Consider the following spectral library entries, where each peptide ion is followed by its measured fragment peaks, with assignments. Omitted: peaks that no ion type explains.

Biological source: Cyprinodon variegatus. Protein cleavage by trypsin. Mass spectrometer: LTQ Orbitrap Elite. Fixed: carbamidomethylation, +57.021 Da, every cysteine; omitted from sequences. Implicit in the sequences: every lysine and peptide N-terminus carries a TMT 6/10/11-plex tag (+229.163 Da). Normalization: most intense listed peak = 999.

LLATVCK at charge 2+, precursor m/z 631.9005
230.170 | 999 tag ion / 315.259 | 293 a(1) / 343.254 | 288 b(1) / 376.276 | 123 y(1) /
428.344 | 58 a(2) / 456.339 | 185 b(2) / 527.376 | 137 b(3) / 536.306 | 150 y(2) /
600.427 | 39 a(4) / 628.425 | 139 b(4) / 635.375 | 87 y(3) / 709.482 | 50 b(5)-H2O /
727.496 | 39 b(5) / 736.420 | 94 y(4) / 807.460 | 64 y(5) / 887.521 | 66 b(6) /
920.539 | 99 y(6)
Confidence in the match: 0.99

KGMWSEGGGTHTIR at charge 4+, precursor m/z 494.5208
102.055 | 156 Imm-E / 110.071 | 999 Imm-H / 158.093 | 216 y(1)-NH3 / 175.119 | 784 y(1) /
230.170 | 618 tag ion / 254.653 | 267 y(4)-H2O²⁺ / 263.659 | 356 y(4)²⁺ / 388.248 | 521 b(3)²⁺ /
481.288 | 226 b(4)²⁺ / 515.797 | 179 b(5)-H2O²⁺ / 526.309 | 246 y(4) / 798.424 | 392 y(8) /
1014.485 | 128 y(10) / 1048.599 | 436 b(5) / 1234.658 | 280 b(7) / 1291.683 | 492 b(8) /
1348.698 | 322 b(9)
Confidence in the match: 0.99